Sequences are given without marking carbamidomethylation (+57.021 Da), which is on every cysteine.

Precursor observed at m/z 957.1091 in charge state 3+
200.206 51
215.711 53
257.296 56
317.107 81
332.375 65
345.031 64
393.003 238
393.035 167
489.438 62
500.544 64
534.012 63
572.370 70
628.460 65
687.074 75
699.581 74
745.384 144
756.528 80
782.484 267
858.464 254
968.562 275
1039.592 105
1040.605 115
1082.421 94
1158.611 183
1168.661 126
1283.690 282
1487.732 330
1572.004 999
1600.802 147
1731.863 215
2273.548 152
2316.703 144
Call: DSGGQSGSSEFVMIDDVSNVLTERPDK
Confidence in the match: 90%
Theoretical neutral mass: 2868.3083 Da | Matched intensity: 26% | Cleavages seen: 7 of 26 | From protein: Ndr family, putative (A0A3Q0KBB7) | Species: Schistosoma mansoni | Neutral mass: 2868.305 Da | Order taken from the database: D1-G4, Q5-V12, D15-V17, S18-V20, T22-K27
Explained peaks: 317.107 (b4) | 745.384 (y6) | 858.464 (y7) | 1158.611 (y10) | 1487.732 (y13) | 1600.802 (y14) | 1731.863 (y15)

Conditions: Sampled organism(s): Schistosoma mansoni. The sample: material: esophageal fragment of adult worm; time: adult, 45 days after mouse infection. The enzyme used for digestion was trypsin. Instrument of acquisition: Q Exactive HF.